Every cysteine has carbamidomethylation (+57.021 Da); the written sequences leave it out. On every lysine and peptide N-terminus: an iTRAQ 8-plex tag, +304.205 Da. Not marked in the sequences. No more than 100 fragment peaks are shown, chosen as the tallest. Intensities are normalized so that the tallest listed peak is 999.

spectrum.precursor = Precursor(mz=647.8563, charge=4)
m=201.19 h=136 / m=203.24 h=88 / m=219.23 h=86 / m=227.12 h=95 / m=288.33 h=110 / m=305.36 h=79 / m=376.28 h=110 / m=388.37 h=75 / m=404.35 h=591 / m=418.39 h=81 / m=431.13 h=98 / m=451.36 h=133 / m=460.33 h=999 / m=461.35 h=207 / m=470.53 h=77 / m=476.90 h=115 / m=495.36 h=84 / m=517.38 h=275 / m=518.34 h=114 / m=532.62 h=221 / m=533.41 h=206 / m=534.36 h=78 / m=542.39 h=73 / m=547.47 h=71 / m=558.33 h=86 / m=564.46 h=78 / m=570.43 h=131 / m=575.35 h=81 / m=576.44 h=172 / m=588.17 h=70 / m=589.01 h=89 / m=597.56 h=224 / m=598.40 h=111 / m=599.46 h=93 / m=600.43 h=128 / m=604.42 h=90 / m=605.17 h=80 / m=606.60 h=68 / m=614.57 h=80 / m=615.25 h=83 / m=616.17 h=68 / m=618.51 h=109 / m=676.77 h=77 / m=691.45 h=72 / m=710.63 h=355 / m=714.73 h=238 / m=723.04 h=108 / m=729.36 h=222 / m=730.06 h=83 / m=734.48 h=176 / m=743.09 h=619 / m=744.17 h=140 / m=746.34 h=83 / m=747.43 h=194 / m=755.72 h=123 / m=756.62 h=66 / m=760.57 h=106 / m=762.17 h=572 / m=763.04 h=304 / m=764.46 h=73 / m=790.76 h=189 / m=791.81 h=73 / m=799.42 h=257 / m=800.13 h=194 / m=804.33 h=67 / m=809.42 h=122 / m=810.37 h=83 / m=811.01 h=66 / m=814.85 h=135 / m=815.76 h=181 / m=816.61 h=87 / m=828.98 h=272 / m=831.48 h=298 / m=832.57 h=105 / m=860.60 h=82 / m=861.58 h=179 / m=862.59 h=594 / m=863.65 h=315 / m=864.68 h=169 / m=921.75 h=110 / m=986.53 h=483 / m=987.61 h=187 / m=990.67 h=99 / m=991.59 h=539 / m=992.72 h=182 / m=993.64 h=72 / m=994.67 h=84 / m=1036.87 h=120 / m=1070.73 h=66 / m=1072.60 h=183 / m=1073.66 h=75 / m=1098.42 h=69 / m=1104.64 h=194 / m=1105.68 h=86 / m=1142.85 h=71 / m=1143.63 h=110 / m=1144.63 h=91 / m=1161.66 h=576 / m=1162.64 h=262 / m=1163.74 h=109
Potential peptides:
#1 VLTEDELGHPEKGDAITR	secure, 99%
Formula: C98[13C]14H186N30[15N]2O37; Calculated mass: 2587.4067 Da; Precursor error: -4.1 ppm; Explained intensity: 45%; Residues whose order the peaks leave open: H9-P10, E11-G13, A15-R18
Marked peaks: 460.33 [y4]; 743.09 [y11++]; 862.59 [b5]; 404.35 [b1]; 1161.66 [b8]; 991.59 [b6]; 710.63 [b14+++]; 863.65 [b5 iso1]; 517.38 [b2]; 1162.64 [b8 iso1]; 714.73 [y10++]; 597.56 [y8++]; 461.35 [y4 iso1]; 747.43 [b4]; 1104.64 [b7]; 992.72 [b6 iso1]; 600.43 [b3-H2O]; 518.34 [b2 iso1]; 376.28 [a1]; 288.33 [y5++]; 1143.63 [b8-H2O]; 921.75 [y14++]; 618.51 [b3]; 1144.63 [b8-H2O iso1]; 558.33 [y5-NH3]; 1105.68 [b7 iso1]; 575.35 [y5]; 691.45 [y16+++]

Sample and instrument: Organism: Rattus rattus. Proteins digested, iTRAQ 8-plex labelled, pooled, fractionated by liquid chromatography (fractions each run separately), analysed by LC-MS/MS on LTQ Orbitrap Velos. Recorded for this sample: material: INS-1E insulinoma cells; strain: INS-1E. Peptides were produced with trypsin as the protease. Fragmentation was carried out by CID, with LTQ Orbitrap Velos as the instrument. The fragment scans are low resolution (about ±0.5 m/z).